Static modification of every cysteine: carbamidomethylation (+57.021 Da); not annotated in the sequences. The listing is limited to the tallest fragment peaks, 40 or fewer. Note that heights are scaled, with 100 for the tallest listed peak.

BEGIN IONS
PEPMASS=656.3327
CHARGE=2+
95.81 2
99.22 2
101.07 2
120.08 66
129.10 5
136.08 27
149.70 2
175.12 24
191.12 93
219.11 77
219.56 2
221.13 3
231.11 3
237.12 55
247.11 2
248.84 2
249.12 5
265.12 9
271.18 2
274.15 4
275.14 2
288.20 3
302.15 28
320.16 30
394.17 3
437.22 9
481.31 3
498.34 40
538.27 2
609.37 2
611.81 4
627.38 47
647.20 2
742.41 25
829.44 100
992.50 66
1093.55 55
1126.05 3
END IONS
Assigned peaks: {"y1": 175.12, "y2": 288.20, "y4": 498.34, "y5": 627.38, "y6": 742.41, "y7": 829.44, "y8": 992.50, "y9": 1093.55, "b2": 219.11, "b3": 320.16, "y2-17": 271.18, "y4-17": 481.31, "y5-18": 609.37, "y9-18^2+": 538.27, "y10-18^2+": 611.81, "b3-18": 302.15, "a2": 191.12, "int(FT-28)": 221.13, "int(FT-18)": 231.11, "int(TY-28)": 237.12, "int(TY-18)": 247.11, "int(FT)": 249.12, "int(TY)": 265.12, "Imm-F": 120.08, "Imm-Y": 136.08}
Putative IDs:
1. AFTYSDEPLIR, firm, 99%
Modified residues: none | Molecular formula: C60H90N14O19 | Precursor mass error: +0.1 ppm | Cleavages seen: 8 of 10 | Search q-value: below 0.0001 | Species: Nitrososphaera viennensis | Precursor neutral mass: 1310.651 Da

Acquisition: Source species: Nitrososphaera viennensis EN76. Conditions of this sample: strain: EN76; material: cells; treatment: copper limitation (TETA chelator); time: 13 days; extract: TRIzol protein extract. Enzymatic digestion was performed using trypsin. Source instrument: Q Exactive Plus. These are deconvoluted peaks, so an ion of higher charge, the precursor included, can appear at its 1+ m/z.